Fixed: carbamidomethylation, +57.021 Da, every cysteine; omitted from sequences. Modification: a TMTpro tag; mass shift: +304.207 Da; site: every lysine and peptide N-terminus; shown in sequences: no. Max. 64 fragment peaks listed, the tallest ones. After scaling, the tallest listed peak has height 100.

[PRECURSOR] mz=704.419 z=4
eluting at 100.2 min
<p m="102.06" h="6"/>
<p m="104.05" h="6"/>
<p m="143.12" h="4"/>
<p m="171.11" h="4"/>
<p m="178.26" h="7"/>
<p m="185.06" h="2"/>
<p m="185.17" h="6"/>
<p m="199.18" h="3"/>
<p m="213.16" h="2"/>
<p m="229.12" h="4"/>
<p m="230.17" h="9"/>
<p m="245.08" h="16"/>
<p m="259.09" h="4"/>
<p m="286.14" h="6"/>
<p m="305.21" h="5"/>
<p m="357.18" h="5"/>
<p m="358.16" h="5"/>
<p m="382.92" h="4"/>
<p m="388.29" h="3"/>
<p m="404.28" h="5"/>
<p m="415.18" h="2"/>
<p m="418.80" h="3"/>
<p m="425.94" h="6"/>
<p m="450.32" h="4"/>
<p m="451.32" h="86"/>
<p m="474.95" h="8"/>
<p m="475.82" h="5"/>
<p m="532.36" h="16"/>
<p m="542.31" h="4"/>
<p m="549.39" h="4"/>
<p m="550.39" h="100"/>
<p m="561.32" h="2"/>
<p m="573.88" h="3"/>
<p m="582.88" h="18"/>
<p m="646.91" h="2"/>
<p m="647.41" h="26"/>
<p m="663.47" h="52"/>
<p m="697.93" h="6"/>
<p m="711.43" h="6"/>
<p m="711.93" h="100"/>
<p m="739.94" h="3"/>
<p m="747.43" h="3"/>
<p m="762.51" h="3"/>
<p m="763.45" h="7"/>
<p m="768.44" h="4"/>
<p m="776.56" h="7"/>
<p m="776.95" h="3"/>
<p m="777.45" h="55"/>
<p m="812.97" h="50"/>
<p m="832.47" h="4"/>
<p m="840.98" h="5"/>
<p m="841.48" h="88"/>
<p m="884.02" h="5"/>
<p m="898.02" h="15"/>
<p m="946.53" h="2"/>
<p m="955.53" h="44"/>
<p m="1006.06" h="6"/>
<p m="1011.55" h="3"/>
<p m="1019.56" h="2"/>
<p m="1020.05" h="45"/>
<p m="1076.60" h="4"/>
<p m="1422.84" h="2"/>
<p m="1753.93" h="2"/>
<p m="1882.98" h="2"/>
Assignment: VKNLTEEMAGLDEIIVK
ID confidence: near certain
Other contenders: nothing close
Modified residues: only the fixed ones
Calculated monoisotopic mass: 2813.6394 Da
Explained intensity: 88%
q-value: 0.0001
Protein's organism: Mus musculus
Observed mass: 2813.647 Da
Stretches of unproven order: none
Fragment annotation: b7²⁺ 711.93, y2 550.39, b10²⁺ 841.48, y1 451.32, b8²⁺ 777.45, y3 663.47, b9²⁺ 812.97, b13²⁺ 1020.05, b12²⁺ 955.53, b6²⁺ 647.41, b5²⁺ 582.88, internal DE 245.08, b4²⁺ 532.36, b11²⁺ 898.02, y4 776.56, internal GLD 286.14, immonium E 102.06, immonium M 104.05, internal IV-CO 185.17, internal AGLD 357.18, b3²⁺ 475.82, internal LDE 358.16, tag ion 305.21, b1 404.28, b10-H2O²⁺ 832.47, internal GL 171.11, b14²⁺ 1076.60, b8-H2O²⁺ 768.44, internal GL-CO 143.12, internal LD 229.12, internal EE 259.09, b13-NH3²⁺ 1011.55, b2²⁺ 418.80, b5-H2O²⁺ 573.88, internal GLDE 415.18, b12-H2O²⁺ 946.53, internal IV 213.16, b7 1422.84

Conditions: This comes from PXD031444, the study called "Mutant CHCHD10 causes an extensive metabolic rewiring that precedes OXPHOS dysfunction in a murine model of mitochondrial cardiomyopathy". The sample under study is from Mus musculus. Recorded for this sample: material: heart. Proteolysis was carried out with trypsin. Instrument: Orbitrap Fusion Lumos, HCD.